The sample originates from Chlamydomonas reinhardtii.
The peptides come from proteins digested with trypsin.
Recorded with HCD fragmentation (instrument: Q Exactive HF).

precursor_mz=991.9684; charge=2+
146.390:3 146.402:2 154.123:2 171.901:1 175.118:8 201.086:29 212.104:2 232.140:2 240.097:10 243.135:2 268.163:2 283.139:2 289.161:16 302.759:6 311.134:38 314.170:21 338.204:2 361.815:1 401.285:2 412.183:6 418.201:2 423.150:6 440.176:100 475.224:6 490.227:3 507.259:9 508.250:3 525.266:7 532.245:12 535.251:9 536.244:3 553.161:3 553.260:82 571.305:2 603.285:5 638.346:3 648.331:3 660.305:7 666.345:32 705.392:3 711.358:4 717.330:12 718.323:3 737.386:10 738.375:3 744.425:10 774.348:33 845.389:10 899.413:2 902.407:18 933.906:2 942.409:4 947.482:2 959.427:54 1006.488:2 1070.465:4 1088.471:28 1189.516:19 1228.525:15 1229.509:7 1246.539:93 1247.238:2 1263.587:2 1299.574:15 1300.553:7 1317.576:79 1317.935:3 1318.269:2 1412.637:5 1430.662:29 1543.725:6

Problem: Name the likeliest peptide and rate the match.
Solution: (pyro)-QQAELLAGTEGGAGGGAGGEGGR
Est. probability: 99%

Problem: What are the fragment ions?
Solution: 440.176 b4 | 1246.539 y16 | 553.260 b5 | 1317.576 y17 | 959.427 y13 | 311.134 b3 | 774.348 y10 | 666.345 b6 | 1430.662 y18 | 201.086 int(AE) | 1088.471 y14 | 314.170 int(AEL) | 1189.516 y15 | 902.407 y12 | 289.161 y3 | 1228.525 y16-H2O | 1299.574 y17-H2O | 717.330 y9 | 532.245 y6 | 240.097 b2 | 845.389 y11 | 737.386 b7 | 535.251 b5-H2O | 175.118 y1 | 1229.509 y16-NH3 | 525.266 a5 | 1300.553 y17-NH3 | 660.305 y8 | 412.183 a4 | 423.150 b4-NH3 | 475.224 y5 | 603.285 y7 | 1412.637 y18-H2O | 942.409 y13-NH3 | 1070.465 y14-H2O | 648.331 b6-H2O | 638.346 a6 | 232.140 y2 | 212.104 a2 | 1006.488 b10-H2O | 418.201 y4 | 243.135 int(EL) | 283.139 a3

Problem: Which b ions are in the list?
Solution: b2, b3, b4, b5, b6 and b7.